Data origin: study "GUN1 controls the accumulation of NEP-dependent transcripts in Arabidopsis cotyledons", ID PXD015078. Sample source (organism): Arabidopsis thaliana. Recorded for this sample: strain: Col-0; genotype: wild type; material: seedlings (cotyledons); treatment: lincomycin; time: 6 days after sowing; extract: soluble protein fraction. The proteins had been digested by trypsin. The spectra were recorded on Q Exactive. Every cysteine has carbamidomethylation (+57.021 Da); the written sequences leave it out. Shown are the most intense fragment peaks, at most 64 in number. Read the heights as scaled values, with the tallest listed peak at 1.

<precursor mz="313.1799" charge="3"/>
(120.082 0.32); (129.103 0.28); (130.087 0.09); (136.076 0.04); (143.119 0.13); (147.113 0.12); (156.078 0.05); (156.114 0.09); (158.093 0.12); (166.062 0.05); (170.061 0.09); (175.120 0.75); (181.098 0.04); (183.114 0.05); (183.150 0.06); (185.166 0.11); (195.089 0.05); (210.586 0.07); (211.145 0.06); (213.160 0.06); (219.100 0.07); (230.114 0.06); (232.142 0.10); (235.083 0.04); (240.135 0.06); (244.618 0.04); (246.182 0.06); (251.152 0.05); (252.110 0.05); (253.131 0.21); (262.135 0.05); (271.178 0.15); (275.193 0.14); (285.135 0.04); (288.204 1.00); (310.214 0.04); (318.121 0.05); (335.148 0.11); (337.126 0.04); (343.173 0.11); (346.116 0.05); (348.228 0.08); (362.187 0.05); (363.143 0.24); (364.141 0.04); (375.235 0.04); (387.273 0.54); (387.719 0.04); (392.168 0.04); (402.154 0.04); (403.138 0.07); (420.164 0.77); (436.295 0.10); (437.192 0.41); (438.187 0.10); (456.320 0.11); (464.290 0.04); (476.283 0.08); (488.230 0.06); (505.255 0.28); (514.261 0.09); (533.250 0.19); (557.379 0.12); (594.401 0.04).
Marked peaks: 175.120 y1 +R | 288.204 y2 +I | 387.273 y3 +V | 557.379 y5 +GI | 158.093 y1-NH3 | 271.178 y2-NH3 | 363.143 b3-H2O | 420.164 b4-H2O | 210.586 b4-H2O²⁺ | 533.250 b5-H2O | 185.166 internal IV-CO | 195.089 internal HG | 213.160 internal IV | 252.110 internal NH
Putative peptide: ENHGIVIR
P(correct): 0.50
Other possibilities: ENHGIVLR (0.50)
Precursor neutral mass: 936.518 Da